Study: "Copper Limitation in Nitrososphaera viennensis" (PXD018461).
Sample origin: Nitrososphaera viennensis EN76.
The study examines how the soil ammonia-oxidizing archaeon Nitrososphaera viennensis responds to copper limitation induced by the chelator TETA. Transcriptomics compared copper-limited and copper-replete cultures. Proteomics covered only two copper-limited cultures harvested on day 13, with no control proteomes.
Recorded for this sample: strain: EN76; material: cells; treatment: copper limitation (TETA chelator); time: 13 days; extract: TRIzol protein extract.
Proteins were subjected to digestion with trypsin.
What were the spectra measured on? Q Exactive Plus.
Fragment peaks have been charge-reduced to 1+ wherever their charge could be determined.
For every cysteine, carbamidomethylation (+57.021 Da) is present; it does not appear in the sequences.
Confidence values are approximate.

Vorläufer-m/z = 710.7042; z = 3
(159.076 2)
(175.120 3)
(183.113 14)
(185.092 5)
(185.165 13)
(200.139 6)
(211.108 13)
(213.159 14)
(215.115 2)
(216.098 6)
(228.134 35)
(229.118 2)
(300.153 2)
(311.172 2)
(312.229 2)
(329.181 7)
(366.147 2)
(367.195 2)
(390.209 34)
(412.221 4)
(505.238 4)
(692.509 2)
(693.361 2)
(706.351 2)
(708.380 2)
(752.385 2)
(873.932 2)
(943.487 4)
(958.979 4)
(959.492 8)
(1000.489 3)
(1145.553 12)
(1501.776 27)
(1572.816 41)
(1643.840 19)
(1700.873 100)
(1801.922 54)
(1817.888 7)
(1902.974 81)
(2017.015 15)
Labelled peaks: [(175.12, "y1"), (390.21, "y4"), (505.24, "y5"), (1145.55, "y11"), (1501.78, "y14"), (1572.82, "y15"), (1643.84, "y16"), (1700.87, "y17"), (1801.92, "y18"), (1902.97, "y19"), (2017.02, "y20"), (228.13, "b2"), (329.18, "b3"), (215.12, "y2-NH3"), (1000.49, "y20-NH3²⁺"), (211.11, "b2-NH3"), (311.17, "b3-H2O"), (412.22, "b4-H2O"), (200.14, "a2"), (159.08, "int. TG"), (216.10, "int. NT"), (229.12, "int. ID")]
Sequence: LNTTGAASIRPGEMLIDSAGR [0.99]
Modifications: none
Chemical formula: C88H152N28O31S
Mass error: +0.4 ppm
Share of listed intensity explained: 84%
Bond coverage: 11 of 20
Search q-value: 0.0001
From protein: Cyclic nucleotide-binding domain-containing protein (NVIE_006960, A0A060HE32)
Location: 34-54
Residues whose order the peaks leave open: S8-R10, P11-I16, S18-G20